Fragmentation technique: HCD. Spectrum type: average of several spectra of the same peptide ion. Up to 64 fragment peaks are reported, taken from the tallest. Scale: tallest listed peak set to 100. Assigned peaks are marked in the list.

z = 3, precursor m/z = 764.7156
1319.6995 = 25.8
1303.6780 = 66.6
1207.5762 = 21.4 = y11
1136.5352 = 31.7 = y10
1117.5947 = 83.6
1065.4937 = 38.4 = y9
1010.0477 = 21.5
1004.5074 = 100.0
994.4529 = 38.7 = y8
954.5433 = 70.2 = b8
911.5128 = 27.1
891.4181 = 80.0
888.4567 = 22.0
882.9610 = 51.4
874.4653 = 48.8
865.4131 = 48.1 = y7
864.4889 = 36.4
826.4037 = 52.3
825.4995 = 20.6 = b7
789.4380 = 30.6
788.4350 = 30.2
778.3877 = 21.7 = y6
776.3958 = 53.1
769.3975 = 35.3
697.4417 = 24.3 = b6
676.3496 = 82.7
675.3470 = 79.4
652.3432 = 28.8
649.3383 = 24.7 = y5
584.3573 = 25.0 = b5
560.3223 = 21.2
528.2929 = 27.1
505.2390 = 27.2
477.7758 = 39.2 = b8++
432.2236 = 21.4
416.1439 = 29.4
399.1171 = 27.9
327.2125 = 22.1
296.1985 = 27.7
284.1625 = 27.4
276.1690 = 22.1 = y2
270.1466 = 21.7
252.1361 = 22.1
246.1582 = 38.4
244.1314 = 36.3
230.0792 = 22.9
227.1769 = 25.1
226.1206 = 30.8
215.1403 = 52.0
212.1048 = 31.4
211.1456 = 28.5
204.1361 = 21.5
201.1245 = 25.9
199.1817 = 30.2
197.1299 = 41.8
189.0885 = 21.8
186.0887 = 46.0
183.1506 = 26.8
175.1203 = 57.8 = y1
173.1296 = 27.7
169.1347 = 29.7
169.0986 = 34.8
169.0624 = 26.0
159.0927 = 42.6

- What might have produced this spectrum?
  1. RVQSILQEMAAAESEIMETR, 99%

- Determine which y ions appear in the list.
  y1, y2, y5, y6, y7, y8, y9, y10 and y11.

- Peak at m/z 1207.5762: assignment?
  The identity of the m/z 1207.5762 peak is y11: the last 11 residues (AAAESEIMETR), charge 1+.

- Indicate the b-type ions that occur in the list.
  b5, b6, b7 and b8.

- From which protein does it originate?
  Uncharacterized HTH-type transcriptional regulator YafC (yafC, P30864), residues 69 to 88.